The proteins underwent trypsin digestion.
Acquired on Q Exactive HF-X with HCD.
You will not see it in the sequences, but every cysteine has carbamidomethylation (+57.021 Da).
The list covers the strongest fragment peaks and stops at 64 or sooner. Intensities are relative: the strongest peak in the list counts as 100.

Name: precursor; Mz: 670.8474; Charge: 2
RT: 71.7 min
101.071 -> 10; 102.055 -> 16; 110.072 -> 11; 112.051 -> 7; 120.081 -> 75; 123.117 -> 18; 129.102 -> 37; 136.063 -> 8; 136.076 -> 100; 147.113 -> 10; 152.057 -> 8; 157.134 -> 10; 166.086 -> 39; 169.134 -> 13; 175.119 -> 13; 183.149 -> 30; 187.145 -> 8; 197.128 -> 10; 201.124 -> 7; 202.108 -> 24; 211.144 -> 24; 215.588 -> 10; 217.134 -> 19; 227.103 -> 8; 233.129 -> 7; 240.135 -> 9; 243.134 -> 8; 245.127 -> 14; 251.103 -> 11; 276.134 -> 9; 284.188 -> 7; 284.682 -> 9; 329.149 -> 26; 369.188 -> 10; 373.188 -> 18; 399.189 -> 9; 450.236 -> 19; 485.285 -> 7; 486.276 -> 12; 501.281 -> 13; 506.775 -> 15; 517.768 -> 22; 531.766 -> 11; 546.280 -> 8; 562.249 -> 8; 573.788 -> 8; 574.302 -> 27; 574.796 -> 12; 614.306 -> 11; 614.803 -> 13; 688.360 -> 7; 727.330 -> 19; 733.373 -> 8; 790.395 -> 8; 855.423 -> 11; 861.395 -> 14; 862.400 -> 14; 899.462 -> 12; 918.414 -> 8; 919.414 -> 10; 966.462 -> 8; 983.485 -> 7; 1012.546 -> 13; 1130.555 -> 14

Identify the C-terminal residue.
Phenylalanine, written F.

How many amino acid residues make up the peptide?
It has 11 residues.

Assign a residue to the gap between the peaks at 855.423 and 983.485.
Observed 128.062, residue mass 128.059, matched to glutamine (Q).

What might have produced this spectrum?
LPFQKPVSDYF
How sure: almost certain, 99%

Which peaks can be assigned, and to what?
* 101.071 = immonium Q
* 120.081 = immonium F
* 136.076 = immonium Y
* 166.086 = y1
* 169.134 = int PV-CO
* 183.149 = a2
* 197.128 = int PV
* 211.144 = b2
* 217.134 = int PF-CO
* 245.127 = int PF
* 276.134 = int FQ
* 329.149 = y2
* 373.188 = int PFQ
* 399.189 = int PVSD
* 486.276 = b4
* 501.281 = int PFQK
* 506.775 = b9²⁺
* 562.249 = int PVSDY
* 614.306 = y10²⁺
* 614.803 = y10²⁺+i
* 727.330 = y6
* 855.423 = y7
* 966.462 = y8-NH3
* 983.485 = y8
* 1012.546 = b9
* 1130.555 = y9